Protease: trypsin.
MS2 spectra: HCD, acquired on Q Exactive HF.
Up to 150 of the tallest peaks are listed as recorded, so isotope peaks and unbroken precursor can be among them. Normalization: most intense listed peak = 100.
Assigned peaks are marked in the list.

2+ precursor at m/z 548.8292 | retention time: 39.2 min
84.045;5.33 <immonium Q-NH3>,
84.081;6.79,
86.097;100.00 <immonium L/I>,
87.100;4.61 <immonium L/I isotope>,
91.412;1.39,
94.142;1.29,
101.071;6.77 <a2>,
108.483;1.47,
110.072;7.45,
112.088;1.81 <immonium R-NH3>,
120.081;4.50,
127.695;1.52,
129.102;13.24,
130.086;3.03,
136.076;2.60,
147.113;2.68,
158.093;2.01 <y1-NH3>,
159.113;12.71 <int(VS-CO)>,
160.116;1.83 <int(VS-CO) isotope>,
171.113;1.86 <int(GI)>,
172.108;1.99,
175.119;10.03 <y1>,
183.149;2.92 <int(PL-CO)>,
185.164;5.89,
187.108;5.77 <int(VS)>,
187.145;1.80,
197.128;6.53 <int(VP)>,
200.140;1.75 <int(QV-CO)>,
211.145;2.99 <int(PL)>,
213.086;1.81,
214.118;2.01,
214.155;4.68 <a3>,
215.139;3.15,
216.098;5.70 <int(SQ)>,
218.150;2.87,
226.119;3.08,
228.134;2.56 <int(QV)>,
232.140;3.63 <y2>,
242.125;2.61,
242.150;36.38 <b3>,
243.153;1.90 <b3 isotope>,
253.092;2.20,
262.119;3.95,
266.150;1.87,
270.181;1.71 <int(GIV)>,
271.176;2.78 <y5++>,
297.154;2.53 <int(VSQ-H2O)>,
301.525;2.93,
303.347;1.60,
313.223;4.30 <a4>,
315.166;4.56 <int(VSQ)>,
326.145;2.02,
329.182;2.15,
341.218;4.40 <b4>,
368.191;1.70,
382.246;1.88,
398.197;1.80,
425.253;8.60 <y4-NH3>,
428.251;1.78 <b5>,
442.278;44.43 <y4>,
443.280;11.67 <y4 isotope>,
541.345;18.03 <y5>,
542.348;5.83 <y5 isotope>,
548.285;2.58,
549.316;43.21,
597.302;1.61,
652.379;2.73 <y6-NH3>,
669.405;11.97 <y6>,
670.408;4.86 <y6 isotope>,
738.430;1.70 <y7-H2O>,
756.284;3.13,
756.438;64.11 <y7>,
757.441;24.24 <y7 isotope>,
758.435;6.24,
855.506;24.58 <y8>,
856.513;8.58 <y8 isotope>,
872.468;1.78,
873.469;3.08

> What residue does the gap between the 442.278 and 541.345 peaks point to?
Delta = 99.067; match: valine (V) (residue mass 99.068).

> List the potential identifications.
AGIVSQVPLGR 99%

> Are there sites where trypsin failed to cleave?
It has none.

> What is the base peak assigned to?
You are looking at immonium L/I at m/z 86.097, which corresponds to the immonium ion of leucine or isoleucine.

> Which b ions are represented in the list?
b3, b4 and b5.